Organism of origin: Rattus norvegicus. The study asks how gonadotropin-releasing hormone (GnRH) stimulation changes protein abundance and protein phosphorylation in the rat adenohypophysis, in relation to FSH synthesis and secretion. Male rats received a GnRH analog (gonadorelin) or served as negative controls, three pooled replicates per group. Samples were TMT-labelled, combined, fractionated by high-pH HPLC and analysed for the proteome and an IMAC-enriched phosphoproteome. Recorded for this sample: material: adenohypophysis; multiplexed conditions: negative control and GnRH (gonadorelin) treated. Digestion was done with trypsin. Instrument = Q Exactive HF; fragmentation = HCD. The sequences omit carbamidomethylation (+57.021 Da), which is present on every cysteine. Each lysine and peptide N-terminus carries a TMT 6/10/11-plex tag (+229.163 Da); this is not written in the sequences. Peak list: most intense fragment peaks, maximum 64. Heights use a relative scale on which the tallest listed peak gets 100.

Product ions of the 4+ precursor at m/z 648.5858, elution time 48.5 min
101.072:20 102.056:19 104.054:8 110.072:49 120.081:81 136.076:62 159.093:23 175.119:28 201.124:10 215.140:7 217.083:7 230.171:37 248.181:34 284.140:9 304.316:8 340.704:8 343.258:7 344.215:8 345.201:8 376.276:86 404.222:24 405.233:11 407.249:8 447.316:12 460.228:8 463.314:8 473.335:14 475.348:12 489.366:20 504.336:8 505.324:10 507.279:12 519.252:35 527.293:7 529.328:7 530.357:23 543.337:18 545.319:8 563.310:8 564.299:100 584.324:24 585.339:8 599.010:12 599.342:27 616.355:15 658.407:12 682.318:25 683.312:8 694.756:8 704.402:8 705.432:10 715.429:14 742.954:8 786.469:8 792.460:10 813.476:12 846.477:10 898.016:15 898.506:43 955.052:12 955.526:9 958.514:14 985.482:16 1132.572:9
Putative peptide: LGESVQDLSSFDEYSSELK
Assignment confidence: very strong, 99%
Close rivals: nothing close
Calculated mass: 2590.3056 Da; Error: +3.3 ppm; Explained intensity: 35%; Cleavages seen: 10 of 18; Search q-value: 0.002; Observed mass: 2590.314 Da; Order not fixed by the main ion series: G2-E3, Q6-D7, L8-E13, S16-E17
Assignments:
101.072,immonium Q
102.056,immonium E
120.081,immonium F
136.076,immonium Y
230.171,intact tag
343.258,b1
344.215,y4-H2O^2
376.276,y1
489.366,y2
529.328,b3
616.355,b4
705.432,y4
715.429,b5
792.460,y5
955.526,y6
958.514,b7